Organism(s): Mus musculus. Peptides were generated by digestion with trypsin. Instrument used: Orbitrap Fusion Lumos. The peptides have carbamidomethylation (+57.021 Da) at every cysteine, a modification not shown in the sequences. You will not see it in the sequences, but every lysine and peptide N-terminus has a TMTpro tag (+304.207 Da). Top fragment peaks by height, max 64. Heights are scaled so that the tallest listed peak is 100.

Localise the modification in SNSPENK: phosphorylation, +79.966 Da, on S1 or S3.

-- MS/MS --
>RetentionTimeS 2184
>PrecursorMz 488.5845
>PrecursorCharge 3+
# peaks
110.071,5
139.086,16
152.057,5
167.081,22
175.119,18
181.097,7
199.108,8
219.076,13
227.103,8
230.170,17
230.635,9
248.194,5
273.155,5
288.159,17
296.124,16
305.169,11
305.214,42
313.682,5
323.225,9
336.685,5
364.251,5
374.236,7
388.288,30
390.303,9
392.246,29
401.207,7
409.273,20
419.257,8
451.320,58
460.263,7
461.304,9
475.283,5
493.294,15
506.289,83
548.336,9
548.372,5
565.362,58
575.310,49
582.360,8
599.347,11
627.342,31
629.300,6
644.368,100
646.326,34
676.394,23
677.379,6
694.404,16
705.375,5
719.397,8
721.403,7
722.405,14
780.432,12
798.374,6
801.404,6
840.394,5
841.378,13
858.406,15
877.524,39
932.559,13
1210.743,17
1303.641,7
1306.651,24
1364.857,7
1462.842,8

b1+ at 392.246 and b2+ at 506.289 will fit S3 but will not fit S1. Answer: S3 (SNS(+79.97)PENK).

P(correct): 99%
Fragment annotation:
305.214 tag ion
364.251 a1+
392.246 b1+
451.320 y1+
506.289 b2+
548.336 y2-NH3+
565.362 y2+
575.310 b3-H3PO4+
676.394 y3-H2O+
677.379 y3-NH3+
694.404 y3+
801.404 b5-H3PO4+